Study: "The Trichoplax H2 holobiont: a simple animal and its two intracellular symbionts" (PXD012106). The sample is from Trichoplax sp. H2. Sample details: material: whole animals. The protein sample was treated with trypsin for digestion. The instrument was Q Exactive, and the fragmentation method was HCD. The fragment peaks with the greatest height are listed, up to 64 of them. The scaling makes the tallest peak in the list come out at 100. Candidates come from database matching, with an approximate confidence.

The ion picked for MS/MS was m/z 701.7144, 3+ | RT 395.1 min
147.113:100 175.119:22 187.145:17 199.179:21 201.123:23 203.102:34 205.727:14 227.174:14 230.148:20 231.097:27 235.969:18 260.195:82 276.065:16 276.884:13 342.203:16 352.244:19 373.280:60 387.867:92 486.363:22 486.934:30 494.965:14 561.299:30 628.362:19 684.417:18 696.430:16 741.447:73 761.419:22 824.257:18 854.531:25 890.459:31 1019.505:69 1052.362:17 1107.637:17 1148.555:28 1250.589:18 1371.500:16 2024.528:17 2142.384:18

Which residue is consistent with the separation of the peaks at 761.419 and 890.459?
Observed 129.040, residue mass 129.043, matched to glutamate (E).

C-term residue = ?
Lysine, written K.

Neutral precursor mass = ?
A neutral mass of 2102.121 Da follows from (m/z − 1.00728) × 3.

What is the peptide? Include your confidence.
1) GLTKLDLLTEEEC[+57.0215]DILLK	high, 99%

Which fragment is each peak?
147.113 y1, 187.145 y3(2+), 199.179 int LL-CO, 203.102 int TE-CO, 227.174 int LL, 230.148 int TK, 231.097 int TE, 260.195 y2, 276.065 int C[+57.0215]D, 342.203 int LDL, 373.280 y3, 486.363 y4, 628.362 b6, 741.447 b7, 761.419 y6, 854.531 b8, 890.459 y7, 1019.505 y8, 1148.555 y9